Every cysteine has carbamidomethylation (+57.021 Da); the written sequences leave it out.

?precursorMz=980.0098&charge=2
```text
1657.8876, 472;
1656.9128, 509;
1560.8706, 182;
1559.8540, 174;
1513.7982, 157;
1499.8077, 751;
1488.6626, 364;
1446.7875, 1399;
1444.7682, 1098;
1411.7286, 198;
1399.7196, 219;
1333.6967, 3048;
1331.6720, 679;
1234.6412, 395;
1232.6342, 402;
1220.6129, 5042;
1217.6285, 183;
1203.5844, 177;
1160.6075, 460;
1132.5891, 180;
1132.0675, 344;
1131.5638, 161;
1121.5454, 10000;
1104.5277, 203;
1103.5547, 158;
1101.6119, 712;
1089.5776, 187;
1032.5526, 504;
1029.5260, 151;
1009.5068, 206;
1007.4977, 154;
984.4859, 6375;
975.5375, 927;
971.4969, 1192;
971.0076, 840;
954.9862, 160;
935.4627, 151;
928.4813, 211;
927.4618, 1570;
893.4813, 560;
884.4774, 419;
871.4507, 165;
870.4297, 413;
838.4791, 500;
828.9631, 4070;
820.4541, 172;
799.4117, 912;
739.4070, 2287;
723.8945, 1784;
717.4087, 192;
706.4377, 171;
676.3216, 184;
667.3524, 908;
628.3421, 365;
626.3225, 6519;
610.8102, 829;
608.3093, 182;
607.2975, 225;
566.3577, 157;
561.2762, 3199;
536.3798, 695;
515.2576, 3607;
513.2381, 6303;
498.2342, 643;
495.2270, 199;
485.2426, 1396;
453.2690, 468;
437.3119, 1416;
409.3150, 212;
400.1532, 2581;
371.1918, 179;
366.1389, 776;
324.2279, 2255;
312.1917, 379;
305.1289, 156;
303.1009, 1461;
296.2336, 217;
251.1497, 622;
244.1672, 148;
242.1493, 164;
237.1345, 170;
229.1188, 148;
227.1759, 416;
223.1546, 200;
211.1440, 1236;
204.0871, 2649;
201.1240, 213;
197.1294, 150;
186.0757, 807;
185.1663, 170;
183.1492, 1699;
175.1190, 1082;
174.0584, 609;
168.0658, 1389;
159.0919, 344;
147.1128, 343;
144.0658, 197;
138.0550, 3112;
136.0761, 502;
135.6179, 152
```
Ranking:
#1 [Acetyl]-MEPILLVHGGAGNIPNER (0.99)
Modified residues: acetylation on the N-terminus
Calculated mass: 1958.0044 Da
Precursor mass error: +0.3 ppm
Explained intensity: 80%
Cleavages seen: 15 of 17
Precursor neutral mass: 1958.005 Da
Stretches of unproven order: P15-E17
Fragment assignments: 174.0584 = b1, 175.1190 = y1, 183.1492 = int(PI-CO), 211.1440 = int(PI), 227.1759 = int(IL), 237.1345 = int(VH), 303.1009 = b2, 324.2279 = int(PIL), 400.1532 = b3, 437.3119 = int(PILL), 453.2690 = int(EPIL), 485.2426 = a4, 495.2270 = b4-H2O, 498.2342 = y4-NH3, 513.2381 = b4, 515.2576 = y4, 536.3798 = int(PILLV), 561.2762 = y11^2, 608.3093 = b5-H2O, 610.8102 = y12^2, 626.3225 = b5, 628.3421 = y5, 667.3524 = y13^2, 723.8945 = y14^2, 739.4070 = b6, 799.4117 = y7, 828.9631 = y16^2, 838.4791 = b7, 884.4774 = y17-H2O^2, 893.4813 = y17^2, 927.4618 = y9, 971.0076 = prec-H2O^2, 971.4969 = prec-NH3^2, 975.5375 = b8, 984.4859 = y10, 1032.5526 = b9, 1089.5776 = b10, 1104.5277 = y11-NH3, 1121.5454 = y11, 1160.6075 = b11, 1203.5844 = y12-NH3, 1217.6285 = b12, 1220.6129 = y12, 1331.6720 = b13, 1333.6967 = y13, 1444.7682 = b14, 1446.7875 = y14, 1559.8540 = y15, 1560.8706 = y15+i, 1656.9128 = y16

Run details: Material from Psylliodes chrysocephalus was analysed. Conditions of this sample: material: whole body, adult females (pool of 4). Proteins were cut into peptides with trypsin. The peptide ions were fragmented by HCD; the mass spectrometer was Q Exactive.